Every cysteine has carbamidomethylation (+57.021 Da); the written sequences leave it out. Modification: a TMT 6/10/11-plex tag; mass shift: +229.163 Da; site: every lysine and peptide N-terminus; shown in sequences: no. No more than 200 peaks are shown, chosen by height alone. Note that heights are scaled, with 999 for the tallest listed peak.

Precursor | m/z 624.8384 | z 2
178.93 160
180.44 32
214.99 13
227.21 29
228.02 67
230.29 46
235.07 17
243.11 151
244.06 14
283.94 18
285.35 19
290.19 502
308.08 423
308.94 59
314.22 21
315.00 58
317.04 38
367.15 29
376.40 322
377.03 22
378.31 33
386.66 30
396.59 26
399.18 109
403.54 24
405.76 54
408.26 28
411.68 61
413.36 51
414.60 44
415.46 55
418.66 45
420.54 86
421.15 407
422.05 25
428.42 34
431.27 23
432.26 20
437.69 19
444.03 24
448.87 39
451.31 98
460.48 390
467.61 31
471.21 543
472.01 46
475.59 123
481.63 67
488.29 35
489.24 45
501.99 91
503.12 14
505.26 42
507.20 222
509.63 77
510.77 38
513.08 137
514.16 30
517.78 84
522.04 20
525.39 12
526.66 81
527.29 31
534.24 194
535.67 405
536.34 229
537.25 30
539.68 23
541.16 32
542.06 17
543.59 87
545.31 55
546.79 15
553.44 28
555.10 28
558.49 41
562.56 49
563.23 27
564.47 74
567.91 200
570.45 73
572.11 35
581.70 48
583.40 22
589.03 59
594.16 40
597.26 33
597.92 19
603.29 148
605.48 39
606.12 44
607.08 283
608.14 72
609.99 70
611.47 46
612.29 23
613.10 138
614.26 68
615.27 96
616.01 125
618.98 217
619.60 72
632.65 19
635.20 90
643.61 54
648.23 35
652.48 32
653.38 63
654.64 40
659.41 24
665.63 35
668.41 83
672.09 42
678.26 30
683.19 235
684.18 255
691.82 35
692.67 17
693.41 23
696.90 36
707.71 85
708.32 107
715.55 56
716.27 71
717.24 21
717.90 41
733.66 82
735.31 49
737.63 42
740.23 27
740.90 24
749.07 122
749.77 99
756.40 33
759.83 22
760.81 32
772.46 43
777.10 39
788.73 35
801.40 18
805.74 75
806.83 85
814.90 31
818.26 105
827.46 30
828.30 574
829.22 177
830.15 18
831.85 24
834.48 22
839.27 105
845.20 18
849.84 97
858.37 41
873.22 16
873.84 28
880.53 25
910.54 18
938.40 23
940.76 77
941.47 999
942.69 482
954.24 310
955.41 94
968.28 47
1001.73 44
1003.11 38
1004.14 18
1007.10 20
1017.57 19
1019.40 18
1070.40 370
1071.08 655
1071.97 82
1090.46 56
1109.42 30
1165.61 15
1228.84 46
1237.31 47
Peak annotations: y1 = 178.93 | y2 = 308.08 | b1 = 317.04 | y3 = 421.15 | y3 isotope = 422.05 | b3 = 513.08 | b3 isotope = 514.16 | y4 = 534.24 | precursor-18^2 = 616.01 | y5 = 635.20 | b6 = 828.30 | b6 isotope = 829.22 | b7 = 941.47 | b8 = 1070.40
Interpretation: SPVTTLLEC 0.99
Modified residues: only the fixed ones
Calculated mass: 1247.6634 Da
Mass error: -0.9 ppm
Explained intensity: 23%
From protein: Double-stranded RNA-specific adenosine deaminase (ADAR, P55265)
Protein's organism: Homo sapiens
Termini: one end was not made by the enzyme

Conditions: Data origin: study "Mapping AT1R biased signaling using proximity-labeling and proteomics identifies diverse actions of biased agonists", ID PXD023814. The biological source of the sample is Homo sapiens. Sample details: material: cells (streptavidin-enriched proximity-labeled proteins); genotype: doxycycline-inducible AT1R-APEX overexpression; extract: biotin-streptavidin enrichment; method: TMT multiplexed labeling, Orbitrap. Protein digestion was performed with trypsin. Fragmentation method: CID. Fragment tolerance: 0.5 m/z.